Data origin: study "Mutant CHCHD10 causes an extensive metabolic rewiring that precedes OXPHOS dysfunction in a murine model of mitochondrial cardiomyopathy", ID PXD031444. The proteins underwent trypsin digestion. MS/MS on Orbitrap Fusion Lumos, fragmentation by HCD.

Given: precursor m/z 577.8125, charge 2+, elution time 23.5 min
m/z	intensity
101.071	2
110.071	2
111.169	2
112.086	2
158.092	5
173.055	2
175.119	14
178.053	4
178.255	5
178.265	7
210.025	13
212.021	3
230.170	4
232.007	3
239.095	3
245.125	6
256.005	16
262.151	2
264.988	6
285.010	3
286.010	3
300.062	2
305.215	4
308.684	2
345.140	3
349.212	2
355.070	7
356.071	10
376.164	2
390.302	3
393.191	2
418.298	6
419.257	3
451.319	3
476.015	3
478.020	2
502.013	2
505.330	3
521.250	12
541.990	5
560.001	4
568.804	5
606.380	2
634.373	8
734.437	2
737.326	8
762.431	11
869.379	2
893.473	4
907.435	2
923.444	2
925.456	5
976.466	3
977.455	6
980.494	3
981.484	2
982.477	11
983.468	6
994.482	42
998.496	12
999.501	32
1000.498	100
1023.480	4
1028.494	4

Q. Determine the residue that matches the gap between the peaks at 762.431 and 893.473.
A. Spacing 131.042 -> methionine (M), residue mass 131.040.

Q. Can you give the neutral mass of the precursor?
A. Taking the proton mass 1.00728 off the m/z and then multiplying by 2 gives 1153.610 Da.

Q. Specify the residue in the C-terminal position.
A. Arginine, R.

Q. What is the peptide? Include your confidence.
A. (tmtpro)-LSEQMSR
How sure: almost certain

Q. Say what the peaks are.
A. 101.071 = imm Q; 112.086 = imm R-NH3; 158.092 = y1-NH3; 175.119 = y1; 245.125 = y2-NH3; 262.151 = y2; 305.215 = whole tag; 345.140 = int. SEQ; 376.164 = y3-NH3; 390.302 = a1; 393.191 = y3; 418.298 = b1; 505.330 = b2; 521.250 = y4; 568.804 = p-H2O^2; 606.380 = a3; 634.373 = b3; 734.437 = a4; 737.326 = y6; 762.431 = b4; 893.473 = b5; 980.494 = b6

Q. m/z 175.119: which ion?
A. Peak m/z 175.119 -> y1: the last residue (R), charge 1+.

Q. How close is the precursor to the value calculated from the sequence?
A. That is an error of +1.6 ppm, since the calculated m/z is 577.8116.

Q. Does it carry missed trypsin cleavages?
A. None.